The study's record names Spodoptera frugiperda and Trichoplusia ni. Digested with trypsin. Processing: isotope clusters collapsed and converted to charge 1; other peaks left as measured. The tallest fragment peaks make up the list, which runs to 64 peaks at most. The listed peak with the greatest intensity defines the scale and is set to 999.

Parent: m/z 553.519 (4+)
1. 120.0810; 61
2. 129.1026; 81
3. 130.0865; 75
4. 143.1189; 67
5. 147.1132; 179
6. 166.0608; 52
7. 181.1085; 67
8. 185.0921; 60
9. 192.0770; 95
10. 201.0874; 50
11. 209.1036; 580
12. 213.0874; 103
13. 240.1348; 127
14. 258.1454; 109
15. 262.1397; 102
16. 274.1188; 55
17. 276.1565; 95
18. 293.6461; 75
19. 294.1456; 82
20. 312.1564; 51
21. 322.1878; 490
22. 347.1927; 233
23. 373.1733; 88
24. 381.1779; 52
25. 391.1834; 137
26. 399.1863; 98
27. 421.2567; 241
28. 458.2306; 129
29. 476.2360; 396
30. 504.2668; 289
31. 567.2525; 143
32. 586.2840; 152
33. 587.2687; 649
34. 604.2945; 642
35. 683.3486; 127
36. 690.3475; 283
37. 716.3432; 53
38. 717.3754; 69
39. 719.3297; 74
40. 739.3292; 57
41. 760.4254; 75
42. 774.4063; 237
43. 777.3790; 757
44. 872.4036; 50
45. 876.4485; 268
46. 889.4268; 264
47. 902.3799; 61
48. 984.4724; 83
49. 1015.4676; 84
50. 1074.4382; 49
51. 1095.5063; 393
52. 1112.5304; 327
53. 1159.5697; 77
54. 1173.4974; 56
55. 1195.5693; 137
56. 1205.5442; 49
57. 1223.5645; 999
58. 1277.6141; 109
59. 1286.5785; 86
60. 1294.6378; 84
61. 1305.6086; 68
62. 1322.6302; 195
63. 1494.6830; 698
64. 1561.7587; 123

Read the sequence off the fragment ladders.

The uncharged mass of the precursor at m/z 553.519 (4+) is 2210.047 Da.

y ladder, read from the C-terminal end, beginning with water plus a proton (19.018):
y1 147.1132: +128.0954 = K
y2 276.1565: +129.0433 = E
y3 347.1927: +71.0362 = A
y4 476.2360: +129.0433 = E
y5 604.2945: +128.0585 = Q
y6 717.3754: +113.0809 = L/I
y7 774.4063: +57.0309 = G
y8 889.4268: +115.0205 = D
Going from the last y ion to the whole peptide (MH+): 1321.63 = a gap that this step does not resolve

For the b series, read from the N-terminus and start from a proton (1.007):
b2 209.1036: +208.0963 = possibly A + H
b3 322.1878: +113.0842 = L/I
b4 421.2567: +99.0689 = V
b6 683.3486: +262.0919 = possibly D + F, or M + M
b ion 1095.5063: +412.1577 = a gap that this step does not resolve
b ion 1223.5645: +128.0582 = Q
b ion 1322.6302: +99.0657 = V
b ion 1494.6830: +172.0528 = possibly D + G

Partial sequence: <gap 208.0963>LV<gap 262.0919><gap 412.1577>QVDGLQEAEK. Read L as L or I.

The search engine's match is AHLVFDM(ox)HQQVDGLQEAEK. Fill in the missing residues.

The gap of 208.0963 is AH, calculated 208.096.
The gap of 262.0919 is FD, calculated 262.095.
The gap of 412.1577 is M(ox)HQ, calculated 412.153.
Peptide mass: 2210.043 Da (calculated).

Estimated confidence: 0.99
Annotated peaks:
  120.0810 immonium F
  129.1026 y1-H2O
  130.0865 y1-NH3
  147.1132 y1
  181.1085 a2
  201.0874 EA internal
  209.1036 b2
  258.1454 y2-H2O
  276.1565 y2
  293.6461 y5-H2O^2
  322.1878 b3
  347.1927 y3
  421.2567 b4
  476.2360 y4
  586.2840 y5-H2O
  587.2687 y5-NH3
  604.2945 y5
  683.3486 b6
  717.3754 y6
  719.3297 b12^2
  739.3292 b13-NH3^2
  774.4063 y7
  872.4036 y8-NH3
  889.4268 y8
  1095.5063 b9
  1159.5697 b10-CH4SO
  1195.5693 a10
  1205.5442 b10-H2O
  1223.5645 b10
  1294.6378 a11
  1305.6086 b11-NH3
  1322.6302 b11
  1494.6830 b13